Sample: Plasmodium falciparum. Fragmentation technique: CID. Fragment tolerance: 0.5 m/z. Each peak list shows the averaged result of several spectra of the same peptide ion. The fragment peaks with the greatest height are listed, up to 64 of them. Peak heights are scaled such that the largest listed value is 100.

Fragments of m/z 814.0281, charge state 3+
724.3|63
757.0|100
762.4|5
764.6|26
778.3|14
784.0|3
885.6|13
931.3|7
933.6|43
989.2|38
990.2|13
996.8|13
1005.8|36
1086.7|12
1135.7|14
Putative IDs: {"TAC[Carbamidomethyl]IEADTS[Phospho]DNHKEDADVIKK": 0.55, "TAC[Carbamidomethyl]IEADT[Phospho]SDNHKEDADVIKK": 0.25, "T[Phospho]AC[Carbamidomethyl]IEADTSDNHKEDADVIKK": 0.10}
Too few site-determining ions to place the modification firmly.
Annotated peaks, assuming the first:
724.3|63 = y19-H3PO4+++
757.0|100 = y19+++
762.4|5 = b13++
764.6|26 = ?
778.3|14 = b14-H3PO4++
784.0|3 = ?
885.6|13 = ?
931.3|7 = b9-H3PO4+
933.6|43 = y16++
989.2|38 = ?
990.2|13 = ?
996.8|13 = ?
1005.8|36 = y18-H3PO4++
1086.7|12 = ?
1135.7|14 = ?